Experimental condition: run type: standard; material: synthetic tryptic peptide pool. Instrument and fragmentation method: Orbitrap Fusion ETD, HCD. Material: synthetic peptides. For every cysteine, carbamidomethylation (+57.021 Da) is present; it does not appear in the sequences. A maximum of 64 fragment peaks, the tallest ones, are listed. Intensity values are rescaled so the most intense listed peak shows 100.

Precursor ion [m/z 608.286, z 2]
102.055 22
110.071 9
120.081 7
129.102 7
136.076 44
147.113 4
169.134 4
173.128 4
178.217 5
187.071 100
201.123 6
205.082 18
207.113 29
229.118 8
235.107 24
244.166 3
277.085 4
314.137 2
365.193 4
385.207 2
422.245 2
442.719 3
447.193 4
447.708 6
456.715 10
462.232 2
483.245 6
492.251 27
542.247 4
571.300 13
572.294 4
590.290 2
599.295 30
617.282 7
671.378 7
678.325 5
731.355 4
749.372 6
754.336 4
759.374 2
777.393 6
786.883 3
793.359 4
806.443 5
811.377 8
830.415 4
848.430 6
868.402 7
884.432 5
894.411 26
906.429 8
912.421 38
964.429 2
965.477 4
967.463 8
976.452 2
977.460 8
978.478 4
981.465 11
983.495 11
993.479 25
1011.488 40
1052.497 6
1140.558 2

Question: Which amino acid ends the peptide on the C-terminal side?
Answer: Glycine (G).

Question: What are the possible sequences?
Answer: YALNHPDTVEG (confidence 99%)

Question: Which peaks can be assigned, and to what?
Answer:
205.082: y2
617.282: y6
754.336: y7
981.465: y9
1052.497: y10
235.107: b2
462.232: b4
599.295: b5
811.377: b7
912.421: b8
456.715: b8 2+
1011.488: b9
187.071: y2-H2O
964.429: y9-NH3
678.325: b6-H2O
793.359: b7-H2O
894.411: b8-H2O
447.708: b8-H2O 2+
993.479: b9-H2O
207.113: a2
571.300: a5
884.432: a8
983.495: a9
173.128: int TV-CO
201.123: int TV
229.118: int VE
314.137: int PDT
365.193: int LNH
542.247: int PDTVE
102.055: immonium E
110.071: immonium H
136.076: immonium Y
572.294: a5 iso1